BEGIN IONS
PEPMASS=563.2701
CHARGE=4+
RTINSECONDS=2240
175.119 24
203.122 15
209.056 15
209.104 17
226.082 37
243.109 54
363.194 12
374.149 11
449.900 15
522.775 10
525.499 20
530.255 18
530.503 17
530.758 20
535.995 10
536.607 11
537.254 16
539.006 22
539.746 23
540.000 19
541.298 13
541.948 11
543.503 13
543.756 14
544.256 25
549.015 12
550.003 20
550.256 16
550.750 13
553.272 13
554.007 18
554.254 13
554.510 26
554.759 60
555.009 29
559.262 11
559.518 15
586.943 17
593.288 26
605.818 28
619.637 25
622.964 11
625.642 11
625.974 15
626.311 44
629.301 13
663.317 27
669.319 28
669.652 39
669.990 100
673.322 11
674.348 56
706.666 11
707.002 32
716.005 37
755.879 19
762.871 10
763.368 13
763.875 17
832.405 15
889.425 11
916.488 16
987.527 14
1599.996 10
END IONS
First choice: NQM(+15.99)VNHYHEIKDREHQR 0.70; alternatively NQMVNH(+15.99)YHEIKDREHQR 0.20
These differ only in where the modification sits.
Protein match: Eukaryotic translation initiation factor 3 subunit A (eIF3a, Q9VN25); Protein's organism: Drosophila melanogaster; Neutral mass: 2249.051 Da
Fragment assignments, assuming the first: 175.119 y1+ | 363.194 y5++ | 541.298 y8++ | 605.818 y9++ | 674.348 y10++ | 449.900 y10+++ | 755.879 y11++ | 669.990 y15+++ | 243.109 b2+ | 226.082 b2-NH3+

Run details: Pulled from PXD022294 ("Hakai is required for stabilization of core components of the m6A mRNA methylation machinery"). Sample species: Drosophila melanogaster. Proteins were cut into peptides with trypsin. Spectra were recorded on Q Exactive Plus using HCD fragmentation.